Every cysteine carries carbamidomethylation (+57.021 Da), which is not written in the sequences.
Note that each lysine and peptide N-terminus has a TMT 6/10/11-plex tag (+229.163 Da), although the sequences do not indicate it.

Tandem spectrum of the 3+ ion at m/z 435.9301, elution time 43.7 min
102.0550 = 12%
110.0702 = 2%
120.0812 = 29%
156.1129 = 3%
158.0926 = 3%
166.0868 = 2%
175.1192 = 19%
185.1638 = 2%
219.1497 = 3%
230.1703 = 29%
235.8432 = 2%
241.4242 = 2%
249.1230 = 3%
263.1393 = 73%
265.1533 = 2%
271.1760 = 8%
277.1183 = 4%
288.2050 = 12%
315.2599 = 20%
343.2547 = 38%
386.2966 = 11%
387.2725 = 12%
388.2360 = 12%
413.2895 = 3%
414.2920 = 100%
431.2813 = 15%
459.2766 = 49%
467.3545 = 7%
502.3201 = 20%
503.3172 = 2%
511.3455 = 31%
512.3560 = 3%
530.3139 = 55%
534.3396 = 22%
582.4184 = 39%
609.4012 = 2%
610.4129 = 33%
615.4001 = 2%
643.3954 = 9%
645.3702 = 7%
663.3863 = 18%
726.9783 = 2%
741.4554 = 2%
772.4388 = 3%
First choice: TGAALEFVLR [99%]
Chemical formula: C57[13C]4H101N14[15N]O16
Calculated monoisotopic mass: 1304.7655 Da
Error: +2.3 ppm
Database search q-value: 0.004
Protein: Collagen alpha-3(VI) chain (COL6A3, P12111)
Residues: 1108-1117
Precursor neutral mass: 1304.768 Da
Peptide ends: one end was not made by the enzyme
Order taken from the database: T1-G2
Annotation: 102.0550 is immonium E, 120.0812 is immonium F, 158.0926 is y1-NH3, 175.1192 is y1, 230.1703 is intact tag, 271.1760 is y2-NH3, 288.2050 is y2, 387.2725 is y3, 388.2360 is b2, 431.2813 is a3, 459.2766 is b3, 502.3201 is a4, 530.3139 is b4, 534.3396 is y4, 615.4001 is a5, 643.3954 is b5, 645.3702 is y5-H2O, 663.3863 is y5, 772.4388 is b6

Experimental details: The sample was prepared from Homo sapiens. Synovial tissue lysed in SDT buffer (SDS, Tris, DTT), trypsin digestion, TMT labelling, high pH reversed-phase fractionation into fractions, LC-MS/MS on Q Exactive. Protein cleavage by trypsin. Which instrument and fragmentation? Q Exactive and HCD.